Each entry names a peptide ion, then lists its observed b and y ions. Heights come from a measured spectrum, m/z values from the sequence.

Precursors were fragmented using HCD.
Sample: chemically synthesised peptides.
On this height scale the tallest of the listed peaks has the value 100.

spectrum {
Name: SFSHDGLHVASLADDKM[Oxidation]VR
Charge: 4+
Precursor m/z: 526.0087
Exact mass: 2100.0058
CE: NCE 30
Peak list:
175.119/4 "y1+"; 235.108/7 "b2+"
274.187/2 "y2+"; 275.163/4 "y4++"
332.676/23 "y5++"; 390.189/2 "y6++"
421.223/5 "y3+"; 425.708/2 "y7++"
441.199/12 "b8++"; 453.235/5 "y12+++"
490.733/5 "b9++"; 509.936/3 "y14+++"
525.766/35 "y9++"; 526.251/100 "b10++"
548.279/3 "y15+++"; 549.318/2 "y4+"
561.285/13 "y10++"; 569.767/4 "b11++"
574.226/2 "b5+"; 593.965/8 "y16+++"
610.819/8 "y11++"; 622.976/22 "y17+++"
626.309/3 "b12++"; 664.345/3 "y5+"
679.348/2 "y12++"; 719.341/8 "b14++"
744.331/5 "b7+"; 764.401/1 "y14++"
776.855/2 "b15++"; 779.372/4 "y6+"
821.914/4 "y15++"; 850.409/4 "y7+"
963.493/1 "y8+"; 1050.525/1 "y9+"
}

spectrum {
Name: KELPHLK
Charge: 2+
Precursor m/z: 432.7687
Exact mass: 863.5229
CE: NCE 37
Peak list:
147.113/100 "y1+"; 258.145/13 "b2+"
260.197/53 "y2+"; 303.174/7 "b5++"
371.229/15 "b3+"; 397.256/44 "y3+"
468.282/9 "b4+"; 494.309/75 "y4+"
605.341/25 "b5+"; 607.393/12 "y5+"
718.425/9 "b6+"; 736.435/8 "y6+"
}

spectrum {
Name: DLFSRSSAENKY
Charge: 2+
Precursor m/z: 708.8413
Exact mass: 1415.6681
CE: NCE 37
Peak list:
182.081/10 "y1+"; 229.118/46 "b2+"
310.176/46 "y2+"; 356.169/2 "y6++"
376.187/12 "b3+"; 424.219/9 "y3+"
463.219/5 "b4+"; 594.786/2 "y10++"
619.320/24 "b5+"; 706.352/6 "b6+"
793.384/17 "b7+"; 798.363/3 "y7+"
864.421/42 "b8+"; 954.464/3 "y8+"
993.464/100 "b9+"; 1041.496/9 "y9+"
1107.506/55 "b10+"; 1188.564/8 "y10+"
1235.601/5 "b11+"
}

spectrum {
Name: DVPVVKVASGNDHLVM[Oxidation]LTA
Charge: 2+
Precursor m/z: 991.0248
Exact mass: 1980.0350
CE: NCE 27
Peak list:
312.155/17 "b3+"; 411.224/35 "b4+"
451.222/22 "y4+"; 510.292/31 "b5+"
659.841/18 "b13++"; 716.383/23 "b14++"
737.456/34 "b7+"; 765.917/34 "b15++"
785.917/14 "y15++"; 800.433/10 "y7+"
808.493/20 "b8+"; 839.435/88 "b16++"
883.977/100 "y17++"; 895.977/53 "b17++"
933.511/25 "y18++"; 946.501/76 "b18++"
1173.557/17 "y11+"; 1244.594/32 "y12+"
1343.662/20 "y13+"
}

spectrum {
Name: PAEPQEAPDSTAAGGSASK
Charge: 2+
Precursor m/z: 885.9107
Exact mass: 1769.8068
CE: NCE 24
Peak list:
147.113/1 "y1+"; 169.097/10 "b2+"
234.145/3 "y2+"; 298.140/34 "b3+"
305.182/2 "y3+"; 392.214/2 "y4+"
395.193/2 "b4+"; 449.235/1 "y5+"
506.257/6 "y6+"; 523.251/5 "b5+"
577.294/4 "y7+"; 648.331/3 "y8+"
652.294/13 "b6+"; 723.331/33 "b7+"
737.344/100 "y16++"; 749.379/2 "y9+"
801.866/13 "y17++"; 836.411/7 "y10+"
837.384/3 "y18++"; 935.411/3 "b9+"
951.438/2 "y11+"; 1022.443/1 "b10+"
1048.491/57 "y12+"; 1119.528/20 "y13+"
1248.570/8 "y14+"; 1265.564/2 "b13+"
1376.629/2 "y15+"; 1473.682/28 "y16+"
}

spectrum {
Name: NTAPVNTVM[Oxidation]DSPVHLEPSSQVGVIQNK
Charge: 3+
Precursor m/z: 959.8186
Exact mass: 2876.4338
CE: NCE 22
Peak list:
147.113/1 "y1+"; 216.098/88 "b2+"
261.156/2 "y2+"; 287.135/31 "b3+"
384.188/3 "b4+"; 389.214/4 "y3+"
483.256/4 "b5+"; 502.298/4 "y4+"
578.820/6 "y11++"; 597.299/3 "b6+"
658.388/4 "y6+"; 698.347/2 "b7+"
757.457/2 "y7+"; 768.412/3 "y14++"
796.891/1 "b15++"; 797.415/2 "b8+"
861.412/7 "b16++"; 866.473/6 "y16++"
909.989/8 "y17++"; 953.454/1 "b18++"
967.503/4 "y18++"; 972.547/1 "y9+"
1041.020/11 "y19++"; 1059.478/1 "b10+"
1061.000/1 "b20++"; 1090.554/8 "y20++"
1110.534/1 "b21++"; 1141.078/7 "y21++"
1146.510/1 "b11+"; 1156.632/15 "y11+"
1188.579/1 "b23++"; 1198.100/14 "y22++"
1247.634/4 "y23++"; 1285.675/3 "y12+"
1296.160/100 "y24++"; 1331.679/11 "y25++"
1398.759/1 "y13+"
}

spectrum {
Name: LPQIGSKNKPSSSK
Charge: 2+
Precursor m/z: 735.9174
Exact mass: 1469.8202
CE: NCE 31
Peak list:
147.113/9 "y1+"; 211.144/8 "b2+"
321.177/7 "y3+"; 339.203/24 "b3+"
452.287/11 "b4+"; 505.262/22 "y5+"
566.820/8 "y11++"; 630.849/17 "y12++"
679.375/100 "y13++"; 962.527/6 "y9+"
966.573/9 "b9+"; 1019.548/30 "y10+"
1132.632/19 "y11+"; 1260.691/10 "y12+"
}

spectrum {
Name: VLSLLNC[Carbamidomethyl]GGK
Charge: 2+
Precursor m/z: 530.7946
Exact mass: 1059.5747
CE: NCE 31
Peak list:
147.113/8 "y1+"; 204.134/3 "y2+"
213.160/44 "b2+"; 261.156/4 "y3+"
300.192/10 "b3+"; 324.660/2 "y6++"
381.202/2 "y7++"; 413.276/2 "b4+"
421.186/8 "y4+"; 424.718/3 "y8++"
481.260/5 "y9++"; 535.229/19 "y5+"
648.313/32 "y6+"; 761.397/16 "y7+"
800.433/2 "b7+"; 848.429/100 "y8+"
961.514/9 "y9+"
}